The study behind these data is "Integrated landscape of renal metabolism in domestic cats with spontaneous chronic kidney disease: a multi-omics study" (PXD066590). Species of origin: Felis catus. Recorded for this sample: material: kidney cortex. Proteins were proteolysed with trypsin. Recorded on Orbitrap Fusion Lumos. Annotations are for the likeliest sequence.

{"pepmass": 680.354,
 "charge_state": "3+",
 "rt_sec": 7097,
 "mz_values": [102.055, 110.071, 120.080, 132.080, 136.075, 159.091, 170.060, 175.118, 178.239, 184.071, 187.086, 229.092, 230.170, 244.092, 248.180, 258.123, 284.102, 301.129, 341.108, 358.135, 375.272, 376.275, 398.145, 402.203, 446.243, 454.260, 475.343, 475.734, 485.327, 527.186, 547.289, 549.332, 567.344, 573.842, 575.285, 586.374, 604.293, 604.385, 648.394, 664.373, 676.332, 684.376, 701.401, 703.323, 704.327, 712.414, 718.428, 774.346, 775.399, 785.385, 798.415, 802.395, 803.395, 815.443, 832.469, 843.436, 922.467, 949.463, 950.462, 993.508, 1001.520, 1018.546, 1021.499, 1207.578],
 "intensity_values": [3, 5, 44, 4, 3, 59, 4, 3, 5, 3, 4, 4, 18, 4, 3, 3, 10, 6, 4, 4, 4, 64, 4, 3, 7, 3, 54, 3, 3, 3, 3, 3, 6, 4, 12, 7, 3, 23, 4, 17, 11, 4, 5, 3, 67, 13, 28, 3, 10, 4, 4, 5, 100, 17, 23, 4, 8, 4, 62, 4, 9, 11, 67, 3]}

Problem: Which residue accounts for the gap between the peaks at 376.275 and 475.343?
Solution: Here the gap is 99.068, a match for valine (V) with its residue mass of 99.068.

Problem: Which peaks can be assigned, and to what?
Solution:
376.275 y1 +K[TMT6plex]
475.343 y2 +V
604.385 y3 +E
718.428 y4 +N
832.469 y5 +N
1018.546 y6 +W
446.243 b2 +[TMT6plex]-SE
575.285 b3 +E
704.327 b4 +E
803.395 b5 +V
950.462 b6 +F
1021.499 b7 +A
1207.578 b8 +W
586.374 y3-H2O
701.401 y4-NH3
815.443 y5-NH3
1001.520 y6-NH3
785.385 b5-H2O
547.289 a3
676.332 a4
775.399 a5
922.467 a6
993.508 a7
229.092 int(NN)
244.092 int(NE)
258.123 int(AW)
301.129 int(WN)
358.135 int(NNE)
102.055 imm(E)
120.080 imm(F)
159.091 imm(W)
230.170 intact tag

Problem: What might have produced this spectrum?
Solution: [TMT6plex]-SEEEVFAWNNEVK[TMT6plex] - 0.99

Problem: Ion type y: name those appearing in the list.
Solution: y1, y2, y3, y4, y5 and y6.